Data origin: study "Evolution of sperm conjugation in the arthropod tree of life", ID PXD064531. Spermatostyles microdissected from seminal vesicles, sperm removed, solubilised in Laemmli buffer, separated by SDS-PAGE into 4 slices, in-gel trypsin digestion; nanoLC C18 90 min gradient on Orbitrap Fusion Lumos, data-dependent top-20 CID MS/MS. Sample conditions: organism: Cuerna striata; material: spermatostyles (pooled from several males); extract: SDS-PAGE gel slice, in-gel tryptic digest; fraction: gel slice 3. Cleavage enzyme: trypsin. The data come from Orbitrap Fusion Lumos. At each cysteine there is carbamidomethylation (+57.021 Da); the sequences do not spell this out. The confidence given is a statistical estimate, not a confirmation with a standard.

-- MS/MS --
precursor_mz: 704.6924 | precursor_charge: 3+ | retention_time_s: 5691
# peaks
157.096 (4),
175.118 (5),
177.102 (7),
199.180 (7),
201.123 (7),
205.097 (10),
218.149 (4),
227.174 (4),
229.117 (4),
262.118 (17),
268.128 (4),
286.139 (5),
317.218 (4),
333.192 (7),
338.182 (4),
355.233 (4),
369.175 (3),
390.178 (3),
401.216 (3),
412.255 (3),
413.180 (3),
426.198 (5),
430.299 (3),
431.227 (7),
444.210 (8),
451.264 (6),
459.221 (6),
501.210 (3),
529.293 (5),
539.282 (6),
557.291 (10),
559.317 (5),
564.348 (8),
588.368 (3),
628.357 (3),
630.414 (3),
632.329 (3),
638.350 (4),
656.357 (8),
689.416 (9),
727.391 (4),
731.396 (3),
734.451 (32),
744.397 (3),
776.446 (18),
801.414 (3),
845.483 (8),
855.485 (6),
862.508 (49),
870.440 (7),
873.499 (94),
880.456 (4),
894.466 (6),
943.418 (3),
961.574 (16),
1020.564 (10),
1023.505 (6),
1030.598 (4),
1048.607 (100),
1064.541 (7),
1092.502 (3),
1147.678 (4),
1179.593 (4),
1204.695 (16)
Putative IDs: {"LIQGFGQGCMFPSTSALVAK": "65%", "IIQGFGQGCMFPSTSALVAK": "35%"}
The sequence fits with Ile and with Leu.
Peak identities (best match): y9 873.499, y8 776.446, y10 1020.564, internal PSTSAL 557.291, y7 689.416, internal PSTSA 444.210, a2 199.180, y2-NH3 201.123, y9-H2O 855.485, internal PST 286.139, b5 559.317, internal PST-H2O 268.128, y3 317.218, b3 355.233, b2 227.174, y2 218.149, y6 588.368, b7 744.397, internal QGFG 390.178, y4 430.299, b8 801.414, b4 412.255, b10 1092.502
Looks chimeric with: GFGVSVQGIIIYR [z=2] - y1 175.118, b2 205.097, b3 262.118, y2 338.182, y3 451.264, y4 564.348, y6 734.451, y7 862.508, y8 961.574, y9 1048.607, y10 1147.678, y11 1204.695